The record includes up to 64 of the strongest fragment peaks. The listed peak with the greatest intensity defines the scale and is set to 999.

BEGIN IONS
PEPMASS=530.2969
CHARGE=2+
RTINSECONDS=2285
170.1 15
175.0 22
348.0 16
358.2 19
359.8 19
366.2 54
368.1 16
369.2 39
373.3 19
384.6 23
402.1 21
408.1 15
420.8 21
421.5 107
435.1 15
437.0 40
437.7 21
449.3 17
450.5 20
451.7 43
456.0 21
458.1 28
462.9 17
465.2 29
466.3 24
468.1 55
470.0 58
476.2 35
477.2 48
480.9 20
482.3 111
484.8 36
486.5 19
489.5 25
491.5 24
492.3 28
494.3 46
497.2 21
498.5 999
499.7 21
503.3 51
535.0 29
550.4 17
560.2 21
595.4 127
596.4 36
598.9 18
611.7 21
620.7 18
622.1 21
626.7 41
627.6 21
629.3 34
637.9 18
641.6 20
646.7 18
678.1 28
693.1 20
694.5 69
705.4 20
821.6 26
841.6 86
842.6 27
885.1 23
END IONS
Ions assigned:
- b3+, 366.2
- y2+, 369.2
- y6++, 421.5
- y3+, 482.3
- y4+, 595.4
- y4+ M+1, 596.4
- y5+, 694.5
- y6+, 841.6
- y6+ M+1, 842.6
Ranking:
1. AM(+15.99)FVLLH(+57.02)R (prob. 0.90)
Share of listed intensity explained: 22%; Bonds covered: 5 of 7; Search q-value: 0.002; Taxon: Mus musculus; Neutral mass: 1058.579 Da; Order taken from the database: A1-M2, H7-R8

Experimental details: The sample was sourced from Mus musculus. The proteins had been digested by trypsin. Acquisition: CID on LTQ Orbitrap Discovery. Fragments were measured at unit resolution, so match them within 0.5 m/z.